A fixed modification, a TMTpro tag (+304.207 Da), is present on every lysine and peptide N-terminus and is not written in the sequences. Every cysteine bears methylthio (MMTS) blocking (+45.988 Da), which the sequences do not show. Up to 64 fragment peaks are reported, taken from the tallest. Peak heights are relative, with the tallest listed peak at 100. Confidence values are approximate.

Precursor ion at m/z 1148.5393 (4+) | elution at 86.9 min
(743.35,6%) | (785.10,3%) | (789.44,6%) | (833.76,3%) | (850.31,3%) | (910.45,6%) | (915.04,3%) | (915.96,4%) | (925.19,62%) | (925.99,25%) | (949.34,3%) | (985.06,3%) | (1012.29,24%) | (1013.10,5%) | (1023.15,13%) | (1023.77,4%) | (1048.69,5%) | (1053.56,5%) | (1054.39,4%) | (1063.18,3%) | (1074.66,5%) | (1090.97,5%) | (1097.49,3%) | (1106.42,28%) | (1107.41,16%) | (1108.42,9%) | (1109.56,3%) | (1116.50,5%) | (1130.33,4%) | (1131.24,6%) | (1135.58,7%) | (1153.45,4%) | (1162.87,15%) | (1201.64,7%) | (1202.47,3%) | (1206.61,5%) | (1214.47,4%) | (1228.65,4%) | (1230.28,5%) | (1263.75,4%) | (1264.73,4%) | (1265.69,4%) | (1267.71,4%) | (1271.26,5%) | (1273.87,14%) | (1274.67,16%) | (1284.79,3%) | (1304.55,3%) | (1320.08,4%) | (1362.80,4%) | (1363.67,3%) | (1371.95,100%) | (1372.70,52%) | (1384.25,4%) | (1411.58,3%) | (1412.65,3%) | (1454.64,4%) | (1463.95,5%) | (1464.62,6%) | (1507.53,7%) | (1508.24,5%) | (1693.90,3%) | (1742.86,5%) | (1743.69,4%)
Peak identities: 910.45 -> y8, 1106.42 -> y10 +PV, 925.19 -> y17^2, 1023.15 -> y19^2 +PV, 1284.79 -> y24^2, 1012.29 -> b15^2, 1230.28 -> b19^2, 1273.87 -> b20^2 +S, 1371.95 -> b22^2 +PV, 1742.86 -> b29^2, 1107.41 -> y10 isotope
Peptide matches:
1. VEYTPYEEGLHSVDVTYDGSPVPSSPFQVPVTEGCDPSR picked at isotope +1 (85%)
PTMs: only the fixed ones
Chemical formula: C196[13C]7H302N46[15N]2O69S2
Calculated mass: 4589.1215 Da
Explained intensity: 46%
Bonds covered: 6 of 38
Source protein: Filamin-A (FLNA, P21333)

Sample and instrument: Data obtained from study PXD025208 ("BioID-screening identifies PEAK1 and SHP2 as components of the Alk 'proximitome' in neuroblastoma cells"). Source species: Homo sapiens. Experimental condition: strain: neuroblastoma cell line expressing inducible ALK-BirA*; material: cells; extract: streptavidin pull-down of biotinylated proteins. The digestion used trypsin. The spectra come from Orbitrap Fusion Lumos, and fragmentation was by CID. Low-resolution MS/MS; allow 0.5 m/z on fragment masses.